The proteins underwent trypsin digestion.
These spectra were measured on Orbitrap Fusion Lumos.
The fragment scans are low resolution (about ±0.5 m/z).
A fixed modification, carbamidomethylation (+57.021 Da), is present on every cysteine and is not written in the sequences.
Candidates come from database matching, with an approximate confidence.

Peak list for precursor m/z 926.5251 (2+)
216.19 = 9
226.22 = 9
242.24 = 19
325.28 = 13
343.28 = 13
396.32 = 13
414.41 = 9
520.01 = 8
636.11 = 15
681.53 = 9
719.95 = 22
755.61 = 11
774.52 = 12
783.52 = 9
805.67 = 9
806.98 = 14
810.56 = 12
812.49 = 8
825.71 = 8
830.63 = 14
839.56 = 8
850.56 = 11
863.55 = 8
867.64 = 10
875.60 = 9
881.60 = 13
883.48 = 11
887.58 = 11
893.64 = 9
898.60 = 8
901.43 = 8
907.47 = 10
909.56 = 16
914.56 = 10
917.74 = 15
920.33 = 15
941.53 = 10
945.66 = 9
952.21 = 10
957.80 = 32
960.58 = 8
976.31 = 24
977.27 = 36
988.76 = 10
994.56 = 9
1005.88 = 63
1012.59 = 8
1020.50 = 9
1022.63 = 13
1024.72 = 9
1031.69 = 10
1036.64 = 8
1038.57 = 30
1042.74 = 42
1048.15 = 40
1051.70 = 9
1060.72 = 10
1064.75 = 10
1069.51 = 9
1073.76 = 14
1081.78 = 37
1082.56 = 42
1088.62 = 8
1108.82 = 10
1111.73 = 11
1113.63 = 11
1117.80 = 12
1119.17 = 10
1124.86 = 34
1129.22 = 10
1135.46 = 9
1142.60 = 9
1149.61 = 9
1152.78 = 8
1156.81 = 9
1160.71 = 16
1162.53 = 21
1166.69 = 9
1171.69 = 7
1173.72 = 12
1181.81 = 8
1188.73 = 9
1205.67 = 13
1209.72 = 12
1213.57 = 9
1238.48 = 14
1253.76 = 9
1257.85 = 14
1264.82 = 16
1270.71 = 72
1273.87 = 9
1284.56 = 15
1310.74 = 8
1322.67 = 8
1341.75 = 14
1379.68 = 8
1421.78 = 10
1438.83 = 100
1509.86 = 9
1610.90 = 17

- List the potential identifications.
  LQTAPAPMPDLKNIKSK
Est. probability: 0.99

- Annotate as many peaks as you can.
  [(216.19, "y_2-H2O+"), (242.24, "b_2+"), (325.28, "b_3-H2O+"), (343.28, "b_3+"), (396.32, "b_4-H2O+"), (636.11, "y_11++"), (719.95, "y_13++"), (755.61, "y_14++"), (812.49, "y_7-H2O+"), (830.63, "y_7+"), (907.47, "b_9+"), (917.74, "parent-H2O++"), (945.66, "y_8+"), (994.56, "a_10+"), (1022.63, "b_10+"), (1042.74, "y_9+"), (1173.72, "y_10+"), (1253.76, "y_11-NH3+"), (1270.71, "y_11+"), (1341.75, "y_12+"), (1421.78, "y_13-NH3+"), (1438.83, "y_13+"), (1509.86, "y_14+"), (1610.90, "y_15+")]

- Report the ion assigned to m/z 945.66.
  m/z: 945.66 | Ion: y_8+ | Description: the last 8 residues (DLKNIKSK), charge 1+

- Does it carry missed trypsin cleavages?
  2: after K12 and K15.